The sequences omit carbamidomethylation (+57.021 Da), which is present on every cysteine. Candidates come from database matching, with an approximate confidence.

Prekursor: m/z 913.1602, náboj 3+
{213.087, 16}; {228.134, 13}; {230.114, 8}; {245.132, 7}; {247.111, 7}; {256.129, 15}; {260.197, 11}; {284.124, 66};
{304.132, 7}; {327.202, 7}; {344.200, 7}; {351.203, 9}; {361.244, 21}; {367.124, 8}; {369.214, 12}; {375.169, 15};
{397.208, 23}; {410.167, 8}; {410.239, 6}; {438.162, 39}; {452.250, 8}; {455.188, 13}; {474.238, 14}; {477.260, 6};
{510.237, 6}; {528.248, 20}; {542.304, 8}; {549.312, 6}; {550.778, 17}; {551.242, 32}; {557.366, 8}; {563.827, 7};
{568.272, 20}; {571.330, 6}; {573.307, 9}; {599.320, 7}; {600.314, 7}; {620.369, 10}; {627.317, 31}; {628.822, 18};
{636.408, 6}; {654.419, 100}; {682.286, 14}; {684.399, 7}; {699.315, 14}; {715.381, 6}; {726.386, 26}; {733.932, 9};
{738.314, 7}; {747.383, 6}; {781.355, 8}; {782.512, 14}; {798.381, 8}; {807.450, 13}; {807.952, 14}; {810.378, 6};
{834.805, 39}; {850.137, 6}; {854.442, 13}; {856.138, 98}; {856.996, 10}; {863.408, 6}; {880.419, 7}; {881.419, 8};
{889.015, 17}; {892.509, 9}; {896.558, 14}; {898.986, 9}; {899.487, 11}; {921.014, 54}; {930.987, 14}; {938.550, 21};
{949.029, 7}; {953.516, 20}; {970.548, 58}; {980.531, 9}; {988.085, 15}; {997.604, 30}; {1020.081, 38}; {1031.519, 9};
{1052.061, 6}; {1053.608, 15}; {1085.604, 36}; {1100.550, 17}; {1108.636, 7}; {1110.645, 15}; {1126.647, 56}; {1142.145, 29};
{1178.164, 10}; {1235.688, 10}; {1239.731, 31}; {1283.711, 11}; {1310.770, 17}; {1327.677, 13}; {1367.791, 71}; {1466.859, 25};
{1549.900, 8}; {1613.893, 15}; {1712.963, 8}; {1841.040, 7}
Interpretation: GN[Deamidated]PNALMVVGAVM[Oxidation]VGAIETNKPPVTLK - likely, 75%; or GNPN[Deamidated]ALMVVGAVM[Oxidation]VGAIETNKPPVTLK - unlikely, 20%
The peaks do not settle the modification site.
Protein: Probable extra-cytoplasmic solute receptor,putative component of transport system, tripartite tricarboxylate transport (TTT) family (H16_A3718, Q0K5E7) | Taxon: Cupriavidus necator
Annotation under the best match: 260.20 -> y2, 361.24 -> y3, 557.37 -> y5, 654.42 -> y6, 782.51 -> y7, 896.56 -> y8, 997.60 -> y9, 1126.65 -> y10, 563.83 -> y10^2+, 1239.73 -> y11, 620.37 -> y11^2+, 1310.77 -> y12, 1367.79 -> y13, 684.40 -> y13^2+, 1466.86 -> y14, 733.93 -> y14^2+, 1613.89 -> y15, 807.45 -> y15^2+, 1712.96 -> y16, 892.51 -> y17^2+, 921.01 -> y18^2+, 970.55 -> y19^2+, 1020.08 -> y20^2+, 1085.60 -> y21^2+, 1142.15 -> y22^2+, 455.19 -> b5, 568.27 -> b6, 699.32 -> b7, 798.38 -> b8, 636.41 -> y6-18, 1108.64 -> y10-18, 1549.90 -> y15-64, 889.02 -> y18-64^2+, 938.55 -> y19-64^2+, 988.09 -> y20-64^2+, 1053.61 -> y21-64^2+, 367.12 -> b4-17, 438.16 -> b5-17, 551.24 -> b6-17, 682.29 -> b7-17, 781.36 -> b8-17, 880.42 -> b9-17, 213.09 -> internal N[Deamidated]P, 228.13 -> internal VGA, 245.13 -> internal LM, 247.11 -> internal VM[Oxidation], 304.13 -> internal M[Oxidation]VG, 327.20 -> internal VVGA, 344.20 -> internal LMV, 375.17 -> internal GAVM[Oxidation], 807.95 -> y15^2+ 13C

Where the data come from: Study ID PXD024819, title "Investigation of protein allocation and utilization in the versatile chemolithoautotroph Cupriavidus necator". Species sampled: Cupriavidus necator H16. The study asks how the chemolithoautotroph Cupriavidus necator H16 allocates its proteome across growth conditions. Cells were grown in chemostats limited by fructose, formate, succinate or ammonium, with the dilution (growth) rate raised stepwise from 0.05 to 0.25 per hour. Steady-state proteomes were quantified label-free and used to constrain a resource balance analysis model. Sample details: strain: H16 (DSM 428); genome: GCA_000009285.2; material: whole cells; setting: chemostat steady state; medium: minimal medium, ammonium limitation (fructose carbon source); dilution rate: 0.25 per hour. Cleaved with trypsin. Precursors were fragmented using HCD; instrument: Q Exactive HF.